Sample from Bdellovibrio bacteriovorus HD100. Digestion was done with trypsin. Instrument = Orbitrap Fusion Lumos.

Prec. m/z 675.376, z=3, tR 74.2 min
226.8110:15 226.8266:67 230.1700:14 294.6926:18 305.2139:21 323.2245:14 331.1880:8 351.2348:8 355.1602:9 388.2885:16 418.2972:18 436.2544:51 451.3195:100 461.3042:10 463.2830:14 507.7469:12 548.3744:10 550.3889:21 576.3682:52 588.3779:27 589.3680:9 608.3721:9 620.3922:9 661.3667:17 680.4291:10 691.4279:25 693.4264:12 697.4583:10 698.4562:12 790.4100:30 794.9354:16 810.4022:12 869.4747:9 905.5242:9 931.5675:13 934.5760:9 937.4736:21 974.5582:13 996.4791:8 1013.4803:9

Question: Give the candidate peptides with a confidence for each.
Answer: [TMTpro]-MPQEFLSGELHK[TMTpro]
Confidence: 0.99

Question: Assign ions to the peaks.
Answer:
- 294.6926: y2^2+
- 305.2139: whole tag
- 351.2348: y3^2+
- 355.1602: internal PQE
- 436.2544: b1
- 451.3195: y1
- 588.3779: y2
- 661.3667: b3
- 790.4100: b4
- 794.9354: y11^2+
- 937.4736: b5
- 974.5582: y6

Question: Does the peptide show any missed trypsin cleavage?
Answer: No missed sites.